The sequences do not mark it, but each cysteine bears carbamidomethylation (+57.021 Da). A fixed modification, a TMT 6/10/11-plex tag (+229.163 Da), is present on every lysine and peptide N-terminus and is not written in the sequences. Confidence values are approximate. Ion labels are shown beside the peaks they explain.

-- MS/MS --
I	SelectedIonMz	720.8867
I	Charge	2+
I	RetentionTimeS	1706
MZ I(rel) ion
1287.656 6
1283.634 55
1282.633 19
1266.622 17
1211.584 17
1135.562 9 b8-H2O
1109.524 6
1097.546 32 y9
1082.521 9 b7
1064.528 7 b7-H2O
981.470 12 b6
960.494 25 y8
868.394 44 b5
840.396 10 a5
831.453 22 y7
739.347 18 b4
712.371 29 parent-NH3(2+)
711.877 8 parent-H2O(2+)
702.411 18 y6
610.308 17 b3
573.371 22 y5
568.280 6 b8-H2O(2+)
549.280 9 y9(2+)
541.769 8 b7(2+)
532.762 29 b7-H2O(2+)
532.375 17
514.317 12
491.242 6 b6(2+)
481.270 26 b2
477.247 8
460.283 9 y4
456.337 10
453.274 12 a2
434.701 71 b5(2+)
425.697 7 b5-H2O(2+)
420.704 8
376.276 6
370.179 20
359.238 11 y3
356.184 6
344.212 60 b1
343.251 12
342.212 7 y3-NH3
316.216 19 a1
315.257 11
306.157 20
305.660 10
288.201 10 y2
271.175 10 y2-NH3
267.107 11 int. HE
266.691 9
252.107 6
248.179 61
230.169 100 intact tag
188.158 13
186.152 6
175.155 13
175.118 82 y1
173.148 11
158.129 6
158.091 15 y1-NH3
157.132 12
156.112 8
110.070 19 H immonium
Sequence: NHEEEITALR 0.99
Modifications: only the fixed ones; Elemental formula: C58[13C]4H102N17[15N]O21; Theoretical neutral mass: 1439.7571 Da; Cleavages seen: 9 of 9; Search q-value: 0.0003; Protein: Keratin, type I cytoskeletal 19 (Krt19, P19001); Observed mass: 1439.759 Da; Residues whose order the peaks leave open: none

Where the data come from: Organisms in this study: Homo sapiens and Mus musculus. The sample: method: TMT isobaric labelling, high pH reversed-phase fractionation, nanoLC-MS/MS DDA; fraction: fraction 3. The proteins had been digested by trypsin. Which fragmentation method? HCD.